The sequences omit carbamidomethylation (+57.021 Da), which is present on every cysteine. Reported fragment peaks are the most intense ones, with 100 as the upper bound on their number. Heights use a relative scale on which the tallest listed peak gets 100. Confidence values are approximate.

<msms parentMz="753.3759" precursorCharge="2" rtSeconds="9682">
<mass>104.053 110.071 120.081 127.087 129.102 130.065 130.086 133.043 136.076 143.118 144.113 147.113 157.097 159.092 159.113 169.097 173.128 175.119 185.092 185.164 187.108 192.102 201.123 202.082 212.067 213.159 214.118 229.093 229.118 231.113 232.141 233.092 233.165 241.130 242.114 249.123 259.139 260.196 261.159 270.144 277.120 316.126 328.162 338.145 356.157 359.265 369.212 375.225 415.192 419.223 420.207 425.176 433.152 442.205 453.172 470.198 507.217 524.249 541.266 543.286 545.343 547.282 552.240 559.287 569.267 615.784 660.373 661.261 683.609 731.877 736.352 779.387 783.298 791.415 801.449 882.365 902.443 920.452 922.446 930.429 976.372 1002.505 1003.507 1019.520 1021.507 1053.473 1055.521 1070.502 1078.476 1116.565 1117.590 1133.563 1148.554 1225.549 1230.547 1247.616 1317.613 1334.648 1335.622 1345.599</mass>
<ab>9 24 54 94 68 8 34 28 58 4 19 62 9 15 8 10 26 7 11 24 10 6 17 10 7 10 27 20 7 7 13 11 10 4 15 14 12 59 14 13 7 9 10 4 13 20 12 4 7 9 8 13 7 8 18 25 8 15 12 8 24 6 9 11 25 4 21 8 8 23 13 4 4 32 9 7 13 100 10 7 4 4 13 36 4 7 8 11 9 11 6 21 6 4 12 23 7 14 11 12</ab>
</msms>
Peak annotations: y1 +K 147.113 | y2 +L 260.196 | y3 +V 359.265 | y4 +W 545.343 | y5 +D 660.373 | y6 +M 791.415 | y7 +E 920.452 | y8 +V 1019.520 | y9 +N 1133.563 | y10 +N 1247.616 | y11 +S 1334.648 | b2 +[+43.0058]-KS 259.139 | y1-H2O 129.102 | y1-NH3 130.086 | y7-H2O 902.443 | y11-NH3 1317.613 | b2-H2O 241.130 | b2-NH3 242.114 | b3-NH3 356.157 | b4-NH3 470.198 | b5-NH3 569.267 | a1 144.113 | internal SNN 316.126 | internal NNV 328.162 | internal SNNV 415.192 | internal MDW 433.152 | imm. M 104.053 | imm. W 159.092
Possible identities: {"[+43.0058]-KSNNVEMDWVLK": "very high"}
Monoisotopic mass: 1504.7344 Da | Error: +1.9 ppm | Protein: Heterogeneous nuclear ribonucleoprotein H (HNRNPH1, P31943) | Taxon: Homo sapiens | Precursor neutral mass: 1504.737 Da | Order taken from the database: none

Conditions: Origin (species): Homo sapiens. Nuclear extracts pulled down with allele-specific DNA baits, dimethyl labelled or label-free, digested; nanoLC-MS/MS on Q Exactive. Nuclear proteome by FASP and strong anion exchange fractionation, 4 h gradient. Conditions of this sample: strain: LoVo. Ions fragmented via HCD.